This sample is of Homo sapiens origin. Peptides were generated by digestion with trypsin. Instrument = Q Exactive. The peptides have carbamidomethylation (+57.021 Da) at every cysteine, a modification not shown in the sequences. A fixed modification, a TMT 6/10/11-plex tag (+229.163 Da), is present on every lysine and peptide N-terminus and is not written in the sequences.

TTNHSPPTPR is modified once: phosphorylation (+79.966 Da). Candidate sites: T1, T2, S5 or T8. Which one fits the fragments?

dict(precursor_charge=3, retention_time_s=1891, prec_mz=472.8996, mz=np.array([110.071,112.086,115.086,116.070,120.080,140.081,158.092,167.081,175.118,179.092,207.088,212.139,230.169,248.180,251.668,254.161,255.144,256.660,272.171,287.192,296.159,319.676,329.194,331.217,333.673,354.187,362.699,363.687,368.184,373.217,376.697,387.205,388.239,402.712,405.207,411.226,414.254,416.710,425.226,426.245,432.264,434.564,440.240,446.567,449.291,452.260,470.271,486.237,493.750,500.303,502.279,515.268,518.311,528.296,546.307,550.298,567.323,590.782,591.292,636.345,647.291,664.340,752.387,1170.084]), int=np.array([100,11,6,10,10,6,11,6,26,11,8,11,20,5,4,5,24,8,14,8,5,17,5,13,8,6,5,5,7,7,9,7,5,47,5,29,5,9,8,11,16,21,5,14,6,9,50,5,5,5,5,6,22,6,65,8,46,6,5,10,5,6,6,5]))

Judged by b2 at 432.264 and b3 at 546.307, the fit is to S5 and not to T2. The observation of y3 at 373.217, y4 at 470.271 and y5 at 567.323 is consistent with S5 and inconsistent with T8. Supporting ion data: b1 at 331.217, b2 at 432.264 and b3 at 546.307. Fit: S5, not T1. The modification sits at S5, so the peptide is TTNHS(+79.97)PPTPR.

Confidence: high, 99%
Peaks accounted for: 110.071 = immonium H, 112.086 = immonium R-NH3, 158.092 = y1-NH3, 175.118 = y1, 230.169 = cleaved tag, 254.161 = y2-H2O, 255.144 = y2-NH3, 272.171 = y2, 296.159 = int(PPT), 331.217 = b1, 333.673 = b4-NH3^2+, 373.217 = y3, 376.697 = b5-H3PO4^2+, 387.205 = y7-H3PO4^2+, 414.254 = b2-H2O, 425.226 = b6-H3PO4^2+, 432.264 = b2, 440.240 = parent-H3PO4^3+, 452.260 = y4-H2O, 470.271 = y4, 518.311 = a3, 528.296 = b3-H2O, 546.307 = b3, 550.298 = y5-NH3, 567.323 = y5, 636.345 = y6-H3PO4, 752.387 = b5-H3PO4